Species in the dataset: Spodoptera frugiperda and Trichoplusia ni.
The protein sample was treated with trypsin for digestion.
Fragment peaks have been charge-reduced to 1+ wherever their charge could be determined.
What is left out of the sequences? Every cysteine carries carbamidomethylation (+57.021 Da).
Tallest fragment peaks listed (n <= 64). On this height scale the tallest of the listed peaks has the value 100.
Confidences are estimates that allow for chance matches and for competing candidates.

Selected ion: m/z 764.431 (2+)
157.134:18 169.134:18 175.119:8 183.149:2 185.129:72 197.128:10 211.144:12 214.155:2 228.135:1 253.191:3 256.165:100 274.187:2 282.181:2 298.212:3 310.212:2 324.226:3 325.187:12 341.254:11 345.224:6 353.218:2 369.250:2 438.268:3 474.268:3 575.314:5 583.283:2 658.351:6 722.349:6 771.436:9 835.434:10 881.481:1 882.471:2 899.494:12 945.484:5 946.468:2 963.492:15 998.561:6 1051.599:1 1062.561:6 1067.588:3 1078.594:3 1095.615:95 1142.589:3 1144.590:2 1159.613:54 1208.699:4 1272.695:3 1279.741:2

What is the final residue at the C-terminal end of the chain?
R (arginine).

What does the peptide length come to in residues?
14 residues.

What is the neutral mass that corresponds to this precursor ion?
Subtract 1.00728 from the m/z and multiply the result by 2: 1526.847 Da.

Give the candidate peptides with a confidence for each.
LAALPVQLM[Oxidation]TEAVR
Chance of being right: 99%

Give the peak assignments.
{"175.119": "y(1)", "274.187": "y(2)", "345.224": "y(3)", "474.268": "y(4)", "575.314": "y(5)", "722.349": "y(6)", "835.434": "y(7)", "963.492": "y(8)", "1062.561": "y(9)", "1159.613": "y(10)", "1272.695": "y(11)", "185.129": "b(2)", "256.165": "b(3)", "369.250": "b(4)", "658.351": "y(6)-CH4SO", "771.436": "y(7)-CH4SO", "899.494": "y(8)-CH4SO", "945.484": "y(8)-H2O", "946.468": "y(8)-NH3", "998.561": "y(9)-CH4SO", "1095.615": "y(10)-CH4SO", "1142.589": "y(10)-NH3", "1208.699": "y(11)-CH4SO", "1279.741": "y(12)-CH4SO", "157.134": "a(2)", "341.254": "a(4)", "169.134": "int. PV-CO", "183.149": "int. LP-CO", "197.128": "int. PV", "211.144": "int. LP", "228.135": "int. VQ", "282.181": "int. ALP", "310.212": "int. LPV", "325.187": "int. PVQ", "353.218": "int. AALP", "438.268": "int. LPVQ"}

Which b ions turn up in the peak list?
b2, b3 and b4.

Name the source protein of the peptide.
Double-strand break repair protein (LOC118263515, A0A2H1WIB5, Spodoptera frugiperda), residues 441 to 454.

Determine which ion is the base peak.
Peak at m/z 256.165, assigned b(3): the first 3 residues (LAA), charge 1+.